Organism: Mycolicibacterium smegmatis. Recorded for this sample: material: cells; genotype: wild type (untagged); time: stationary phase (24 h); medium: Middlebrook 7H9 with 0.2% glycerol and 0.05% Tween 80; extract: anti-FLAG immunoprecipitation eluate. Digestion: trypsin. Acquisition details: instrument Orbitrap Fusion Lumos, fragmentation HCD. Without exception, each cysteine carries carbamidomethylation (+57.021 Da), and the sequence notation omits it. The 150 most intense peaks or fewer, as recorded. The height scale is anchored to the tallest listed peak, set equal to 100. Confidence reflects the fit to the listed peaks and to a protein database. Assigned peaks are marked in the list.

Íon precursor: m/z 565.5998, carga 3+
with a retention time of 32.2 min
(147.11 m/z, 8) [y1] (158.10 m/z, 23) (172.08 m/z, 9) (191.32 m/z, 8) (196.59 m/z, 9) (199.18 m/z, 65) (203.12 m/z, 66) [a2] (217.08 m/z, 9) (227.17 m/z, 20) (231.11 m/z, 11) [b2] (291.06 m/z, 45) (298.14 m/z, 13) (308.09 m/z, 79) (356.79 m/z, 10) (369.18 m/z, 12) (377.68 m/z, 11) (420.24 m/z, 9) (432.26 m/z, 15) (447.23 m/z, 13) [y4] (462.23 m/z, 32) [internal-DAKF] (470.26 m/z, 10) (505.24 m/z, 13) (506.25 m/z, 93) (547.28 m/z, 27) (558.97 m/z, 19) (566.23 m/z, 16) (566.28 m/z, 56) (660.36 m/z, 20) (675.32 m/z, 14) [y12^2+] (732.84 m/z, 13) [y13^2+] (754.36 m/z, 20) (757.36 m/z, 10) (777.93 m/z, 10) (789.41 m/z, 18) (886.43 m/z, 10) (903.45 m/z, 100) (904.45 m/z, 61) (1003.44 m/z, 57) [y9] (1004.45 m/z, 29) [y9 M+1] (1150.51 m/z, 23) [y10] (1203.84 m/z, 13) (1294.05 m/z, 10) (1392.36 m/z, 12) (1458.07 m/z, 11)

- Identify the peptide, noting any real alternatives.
  MVDAKFPDNTEGGWK, 99%

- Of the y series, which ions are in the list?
  y1, y4, y9, y10, y12 and y13.

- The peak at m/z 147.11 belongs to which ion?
  Peak at m/z 147.11, assigned y1: the last residue (K), charge 1+.

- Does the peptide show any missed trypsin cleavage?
  Yes, 1; the enzyme did not cut after K5.

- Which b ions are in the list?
  b2.